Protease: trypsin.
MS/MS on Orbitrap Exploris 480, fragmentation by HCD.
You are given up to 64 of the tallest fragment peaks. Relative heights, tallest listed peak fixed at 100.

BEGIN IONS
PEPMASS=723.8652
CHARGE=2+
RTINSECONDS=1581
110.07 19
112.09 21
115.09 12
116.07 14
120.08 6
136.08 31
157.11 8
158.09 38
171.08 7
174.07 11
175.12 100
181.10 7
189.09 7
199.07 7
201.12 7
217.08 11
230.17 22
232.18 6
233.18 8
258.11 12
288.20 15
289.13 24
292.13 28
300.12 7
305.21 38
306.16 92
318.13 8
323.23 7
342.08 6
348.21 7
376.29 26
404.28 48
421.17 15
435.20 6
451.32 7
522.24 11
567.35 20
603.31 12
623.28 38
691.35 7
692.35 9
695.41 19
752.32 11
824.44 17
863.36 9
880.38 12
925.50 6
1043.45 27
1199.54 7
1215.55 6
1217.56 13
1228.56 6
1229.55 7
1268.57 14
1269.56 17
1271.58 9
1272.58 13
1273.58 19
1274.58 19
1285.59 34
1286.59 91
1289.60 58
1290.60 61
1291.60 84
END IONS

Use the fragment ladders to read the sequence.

Charge 2+ and m/z 723.8652 put the neutral mass of the precursor at 1445.716 Da.

y series, read from the C-terminus, beginning at water plus a proton (19.018):
y1 175.12: +156.10 = R
y2 306.16: +131.04 = M
y3 435.20: +129.04 = E
y4 522.24: +87.04 = S
y5 623.28: +101.04 = T
y6 752.32: +129.04 = E
y7 880.38: +128.06 = Q
y8 1043.45: +163.07 = Y
Subtracting the last y ion from MH+: 403.27 = V with the terminal +304.21

Start at 1.007 (a proton) and follow the b series from the N-terminus:
b1 404.28: +403.27 = V with the terminal +304.21
b2 567.35: +163.07 = Y
b3 695.41: +128.06 = Q
b4 824.44: +129.03 = E
b5 925.50: +101.06 = T

The match is the peptide [TMTpro]-VYQETSEMR. Its calculated mass is 1445.715 Da.

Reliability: secure, 99%
Assignments: 112.09 is immonium R-NH3 | 136.08 is immonium Y | 157.11 is y1-H2O | 158.09 is y1-NH3 | 175.12 is y1 | 289.13 is y2-NH3 | 300.12 is ETS-H2O internal | 305.21 is tag ion | 306.16 is y2 | 318.13 is ETS internal | 376.29 is a1 | 404.28 is b1 | 421.17 is YQE internal | 435.20 is y3 | 522.24 is y4 | 567.35 is b2 | 623.28 is y5 | 695.41 is b3 | 752.32 is y6 | 824.44 is b4 | 863.36 is y7-NH3 | 880.38 is y7 | 925.50 is b5 | 1043.45 is y8